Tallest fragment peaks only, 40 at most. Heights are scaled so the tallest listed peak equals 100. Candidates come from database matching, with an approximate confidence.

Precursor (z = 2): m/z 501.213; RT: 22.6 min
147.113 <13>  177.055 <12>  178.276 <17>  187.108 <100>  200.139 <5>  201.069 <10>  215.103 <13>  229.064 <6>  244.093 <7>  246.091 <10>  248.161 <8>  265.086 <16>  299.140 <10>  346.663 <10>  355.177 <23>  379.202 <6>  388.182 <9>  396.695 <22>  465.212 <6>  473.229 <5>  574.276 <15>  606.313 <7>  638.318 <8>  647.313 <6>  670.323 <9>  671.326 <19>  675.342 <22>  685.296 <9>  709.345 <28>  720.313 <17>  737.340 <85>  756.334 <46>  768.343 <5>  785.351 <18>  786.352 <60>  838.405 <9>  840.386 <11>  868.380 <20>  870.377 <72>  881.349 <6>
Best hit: MNARTYMD (very high, 99%)
PTMs: none | Formula: C40H64N12O14S2 | Theoretical neutral mass: 1000.4106 Da | Intensity explained: 44% | Bonds covered: 7 of 7 | Precursor neutral mass: 1000.411 Da | Order not fixed by the main ion series: none
Assigned peaks:
147.113 <13>(?)  177.055 <12>(?)  178.276 <17>(?)  187.108 <100>(?)  200.139 <5>(?)  201.069 <10>(?)  215.103 <13>(?)  229.064 <6>(b2-NH3)  244.093 <7>(?)  246.091 <10>(b2)  248.161 <8>(?)  265.086 <16>(y2)  299.140 <10>(?)  346.663 <10>(?)  355.177 <23>(?)  379.202 <6>(?)  388.182 <9>(?)  396.695 <22>(?)  465.212 <6>(?)  473.229 <5>(b4)  574.276 <15>(b5)  606.313 <7>(?)  638.318 <8>(?)  647.313 <6>(?)  670.323 <9>(?)  671.326 <19>(?)  675.342 <22>(?)  685.296 <9>(y5)  709.345 <28>(a6)  720.313 <17>(b6-NH3)  737.340 <85>(b6)  756.334 <46>(y6)  768.343 <5>(?)  785.351 <18>(?)  786.352 <60>(?)  838.405 <9>(?)  840.386 <11>(a7)  868.380 <20>(b7)  870.377 <72>(y7)  881.349 <6>(?)

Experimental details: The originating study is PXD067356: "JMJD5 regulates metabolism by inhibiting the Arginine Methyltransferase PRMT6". The study covers Homo sapiens and Mus musculus. Conditions of this sample: genotype: JMJD5 catalytically dead mutant. Proteins were proteolysed with trypsin. Acquired on Orbitrap Fusion Lumos with HCD.